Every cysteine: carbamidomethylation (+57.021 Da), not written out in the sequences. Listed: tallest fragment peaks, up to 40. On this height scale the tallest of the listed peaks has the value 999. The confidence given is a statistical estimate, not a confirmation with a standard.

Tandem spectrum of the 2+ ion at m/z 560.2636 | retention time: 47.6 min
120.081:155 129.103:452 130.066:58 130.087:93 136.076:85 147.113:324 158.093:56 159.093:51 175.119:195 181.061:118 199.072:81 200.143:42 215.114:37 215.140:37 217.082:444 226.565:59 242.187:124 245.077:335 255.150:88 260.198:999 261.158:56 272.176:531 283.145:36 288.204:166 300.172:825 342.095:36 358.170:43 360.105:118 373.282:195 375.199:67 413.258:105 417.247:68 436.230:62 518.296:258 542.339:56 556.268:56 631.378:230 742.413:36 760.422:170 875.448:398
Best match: DEDELTEIR, confident
Mods: none
Calculated mass: 1118.5091 Da
Precursor error: +3.1 ppm
Share of listed intensity explained: 34%
Bonds covered: 7 of 8
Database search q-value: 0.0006
Species: Fervidobacterium pennivorans
Neutral mass: 1118.513 Da
Stretches of unproven order: D1-E2
Labelled peaks:
y1-NH3	158.093
y1	175.119
a2	217.082
b2	245.077
y2	288.204
b3-H2O	342.095
b3	360.105
y3	417.247
y4	518.296
y5	631.378
y6-H2O	742.413
y6	760.422
y7	875.448

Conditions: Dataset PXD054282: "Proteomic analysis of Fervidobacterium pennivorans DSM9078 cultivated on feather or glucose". The sample was sourced from Fervidobacterium pennivorans DSM 9078. Sample conditions: strain: DSM 9078; genome: CP003260. Digestion of the proteins employed trypsin. Measurements were performed with Orbitrap Exploris 480 as the instrument.